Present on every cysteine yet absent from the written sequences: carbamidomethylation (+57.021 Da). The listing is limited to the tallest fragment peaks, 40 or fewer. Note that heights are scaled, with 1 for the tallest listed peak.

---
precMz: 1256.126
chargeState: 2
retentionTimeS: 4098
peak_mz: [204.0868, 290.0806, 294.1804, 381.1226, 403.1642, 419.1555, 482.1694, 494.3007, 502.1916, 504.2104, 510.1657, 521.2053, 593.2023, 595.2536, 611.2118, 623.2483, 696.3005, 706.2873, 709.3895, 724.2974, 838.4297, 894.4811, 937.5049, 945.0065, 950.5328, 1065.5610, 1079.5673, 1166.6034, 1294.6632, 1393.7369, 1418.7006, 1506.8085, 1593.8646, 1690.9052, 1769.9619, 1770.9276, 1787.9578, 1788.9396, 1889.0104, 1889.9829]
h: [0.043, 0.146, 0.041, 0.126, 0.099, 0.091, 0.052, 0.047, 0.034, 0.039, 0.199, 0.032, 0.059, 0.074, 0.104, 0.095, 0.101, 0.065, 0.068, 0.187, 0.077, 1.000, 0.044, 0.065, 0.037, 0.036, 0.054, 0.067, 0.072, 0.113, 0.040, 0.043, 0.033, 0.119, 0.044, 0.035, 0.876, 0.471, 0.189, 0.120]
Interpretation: GYCEITPPSIVQTQVEGGSTLFK [99%]
Modifications: only the fixed ones; Molecular formula: C111H175N27O37S; Bond coverage: 15 of 22; Protein match: Asparagine--tRNA ligase, cytoplasmic (PSYICH_LOCUS12245, A0A9P0D5D8); Residues: 267-289; Precursor neutral mass: 2510.237 Da; Stretches of unproven order: G1-C3, G17-L21, F22-K23
Fragment ions: 290.0806: CE internal | 294.1804: y2 | 381.1226: b3 | 403.1642: CEI internal | 482.1694: a4 | 494.3007: PPSIV internal | 504.2104: CEIT internal | 510.1657: b4 | 595.2536: a5 | 623.2483: b5 | 696.3005: a6 | 706.2873: b6-H2O | 709.3895: y7 | 724.2974: b6 | 838.4297: y8 | 894.4811: y17^2 | 937.5049: y9 | 945.0065: y18^2 | 1065.5610: y10 | 1166.6034: y11 | 1294.6632: y12 | 1393.7369: y13 | 1506.8085: y14 | 1593.8646: y15 | 1690.9052: y16 | 1769.9619: y17-H2O | 1770.9276: y17-NH3 | 1787.9578: y17 | 1889.0104: y18

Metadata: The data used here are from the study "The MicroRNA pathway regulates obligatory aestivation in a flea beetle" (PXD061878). Sample species: Psylliodes chrysocephalus. Sample conditions: material: whole body, adult females (pool of 4). The proteins were cleaved with trypsin. Acquired on Q Exactive with HCD.